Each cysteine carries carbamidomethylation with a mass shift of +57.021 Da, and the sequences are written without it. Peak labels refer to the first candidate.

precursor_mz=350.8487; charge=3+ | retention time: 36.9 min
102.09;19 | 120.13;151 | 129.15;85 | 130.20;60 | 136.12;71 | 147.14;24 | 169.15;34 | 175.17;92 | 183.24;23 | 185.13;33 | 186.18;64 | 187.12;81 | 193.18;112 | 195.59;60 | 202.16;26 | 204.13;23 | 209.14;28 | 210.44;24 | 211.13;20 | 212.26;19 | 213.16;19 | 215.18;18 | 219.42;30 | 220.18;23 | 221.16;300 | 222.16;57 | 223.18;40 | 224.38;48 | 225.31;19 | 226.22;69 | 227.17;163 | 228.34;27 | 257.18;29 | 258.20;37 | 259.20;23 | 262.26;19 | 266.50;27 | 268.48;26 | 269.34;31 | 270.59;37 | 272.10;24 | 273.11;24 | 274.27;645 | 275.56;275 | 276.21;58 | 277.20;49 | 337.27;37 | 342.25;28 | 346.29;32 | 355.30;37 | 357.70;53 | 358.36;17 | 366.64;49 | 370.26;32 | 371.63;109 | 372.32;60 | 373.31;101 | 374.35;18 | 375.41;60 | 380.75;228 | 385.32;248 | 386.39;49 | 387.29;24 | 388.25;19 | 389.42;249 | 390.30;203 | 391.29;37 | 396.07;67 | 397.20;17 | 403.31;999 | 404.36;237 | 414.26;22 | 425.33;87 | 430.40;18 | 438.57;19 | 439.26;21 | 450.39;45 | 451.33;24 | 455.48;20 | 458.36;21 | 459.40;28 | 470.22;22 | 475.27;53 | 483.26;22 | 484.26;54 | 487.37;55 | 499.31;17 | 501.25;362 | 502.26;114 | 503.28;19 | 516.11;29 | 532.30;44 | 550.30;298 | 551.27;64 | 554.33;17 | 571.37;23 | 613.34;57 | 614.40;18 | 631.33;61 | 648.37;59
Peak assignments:
403.31 y3
274.27 y2
501.25 b4
550.30 y4
275.56 y4++
389.42 b6++
385.32 y3-H2O
227.17 b2-NH3
120.13 immonium F
502.26 b4 13C
373.31 b3
175.17 y1
187.12 b3++
551.27 y4 13C
648.37 b5
386.39 y3-H2O 13C
374.35 b3 13C
Best hit: SREQFEVR
Conf.: firm, 99%
Also possible: none close
Formula: C44H71N15O15
Monoisotopic mass: 1049.5254 Da
Precursor error: -1.1 ppm
Backbone bonds with an ion: 5 of 7
Precursor neutral mass: 1049.524 Da

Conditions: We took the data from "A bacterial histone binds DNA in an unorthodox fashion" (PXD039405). The sample: organism: Bdellovibrio bacteriovorus; material: cells; extract: sucrose gradient top fraction (soluble cytosolic proteins); method: LTQ Orbitrap Velos, CID, 120 min stepped gradient. The digesting enzyme was trypsin. These are CID spectra. The fragment scans are low resolution (about ±0.5 m/z).